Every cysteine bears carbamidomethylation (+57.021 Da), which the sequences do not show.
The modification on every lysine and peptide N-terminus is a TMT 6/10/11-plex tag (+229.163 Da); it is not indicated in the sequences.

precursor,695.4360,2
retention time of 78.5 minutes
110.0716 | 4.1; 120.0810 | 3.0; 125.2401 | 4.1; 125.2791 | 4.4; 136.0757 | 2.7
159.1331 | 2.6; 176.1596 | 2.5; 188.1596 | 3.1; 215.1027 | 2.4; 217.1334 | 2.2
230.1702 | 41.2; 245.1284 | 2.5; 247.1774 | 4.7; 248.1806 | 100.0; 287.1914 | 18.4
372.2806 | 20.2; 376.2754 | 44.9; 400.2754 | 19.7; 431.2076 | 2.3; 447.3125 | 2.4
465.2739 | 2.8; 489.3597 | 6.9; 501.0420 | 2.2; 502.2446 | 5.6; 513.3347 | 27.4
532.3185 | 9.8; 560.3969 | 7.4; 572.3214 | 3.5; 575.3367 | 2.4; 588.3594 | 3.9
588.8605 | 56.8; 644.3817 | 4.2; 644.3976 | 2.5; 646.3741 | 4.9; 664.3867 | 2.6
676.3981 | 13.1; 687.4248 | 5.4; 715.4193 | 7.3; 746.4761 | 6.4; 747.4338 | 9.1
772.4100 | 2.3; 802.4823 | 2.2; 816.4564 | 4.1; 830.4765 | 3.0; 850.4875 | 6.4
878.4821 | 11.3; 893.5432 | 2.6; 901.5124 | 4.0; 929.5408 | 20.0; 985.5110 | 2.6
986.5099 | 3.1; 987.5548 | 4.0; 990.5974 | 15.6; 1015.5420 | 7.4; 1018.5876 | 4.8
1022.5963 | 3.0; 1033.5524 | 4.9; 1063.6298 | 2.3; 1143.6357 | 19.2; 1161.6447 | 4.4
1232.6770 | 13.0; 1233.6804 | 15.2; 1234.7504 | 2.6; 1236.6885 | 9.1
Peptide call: GIPFWAIK
Estimated confidence: very high, 99%
Molecular formula: C64[13C]8H110N12[15N]2O13; Monoisotopic mass: 1388.8586 Da; Precursor error: -0.8 ppm; Matched intensity: 32%; Bond coverage: 7 of 7; Protein match: Cathepsin F (ctsf, A0A8C4ZZ23); Protein positions: 435-442; Order not fixed by the main ion series: none
Matched peaks: imm F (120.08), tag ion (230.17), b1 (287.19), a2 (372.28), y1 (376.28), b2 (400.28), internal PFW (431.21), y2 (489.36), internal PFWA (502.24), y3 (560.40), b4 (644.40), y4 (746.48), a5 (802.48), b5 (830.48), y5 (893.54), b6 (901.51), y6 (990.60)

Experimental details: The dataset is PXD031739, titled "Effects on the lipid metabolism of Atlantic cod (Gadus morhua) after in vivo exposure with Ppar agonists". Source organism: Gadus morhua. The sample: material: liver. Cleaved with trypsin. Spectra from Q Exactive, fragmentation method HCD.